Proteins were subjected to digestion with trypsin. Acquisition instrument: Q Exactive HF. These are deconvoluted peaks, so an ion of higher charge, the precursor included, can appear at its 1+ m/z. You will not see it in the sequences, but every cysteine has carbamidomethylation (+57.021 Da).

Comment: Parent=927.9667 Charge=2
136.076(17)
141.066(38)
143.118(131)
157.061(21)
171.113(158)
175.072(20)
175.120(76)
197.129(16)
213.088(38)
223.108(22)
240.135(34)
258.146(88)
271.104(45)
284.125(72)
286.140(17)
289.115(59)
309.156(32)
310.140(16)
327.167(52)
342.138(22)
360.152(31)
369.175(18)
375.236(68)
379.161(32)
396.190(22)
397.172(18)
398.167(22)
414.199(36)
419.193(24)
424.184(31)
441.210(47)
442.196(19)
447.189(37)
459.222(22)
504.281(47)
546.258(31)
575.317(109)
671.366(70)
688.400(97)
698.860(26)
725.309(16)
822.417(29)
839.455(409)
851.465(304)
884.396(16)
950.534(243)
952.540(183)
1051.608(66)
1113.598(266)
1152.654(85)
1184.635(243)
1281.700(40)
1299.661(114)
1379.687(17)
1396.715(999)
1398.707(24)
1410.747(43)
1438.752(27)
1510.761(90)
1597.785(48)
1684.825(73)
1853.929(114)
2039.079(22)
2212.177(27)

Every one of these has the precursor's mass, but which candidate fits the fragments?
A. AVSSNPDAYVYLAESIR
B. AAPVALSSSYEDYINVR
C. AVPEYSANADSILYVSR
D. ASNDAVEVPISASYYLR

Candidate A, AVSSNPDAYVYLAESIR. b and y ions matched to peaks: 18 for A, 2 for B, 3 for C and 1 for D.

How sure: confident, 99%
Ions assigned:
136.08	Y immonium
143.12	a2
157.06	int(SS-H2O)
171.11	b2
175.07	int(SS)
175.12	y1
213.09	int(PD)
240.14	b3-H2O
258.15	b3
271.10	int(SSN-H2O)
284.13	int(PDA)
289.12	int(SSN)
327.17	b4-H2O
375.24	y3
398.17	int(NPDA)
441.21	b5-H2O
442.20	b5-NH3
447.19	int(PDAY)
459.22	b5
504.28	y4
546.26	int(PDAYV)
575.32	y5
688.40	y6
698.86	y12++
725.31	b8-NH3
851.47	y7
950.53	y8
1113.60	y9
1184.64	y10
1299.66	y11
1379.69	y12-NH3
1396.72	y12
1510.76	y13
1597.79	y14
1684.83	y15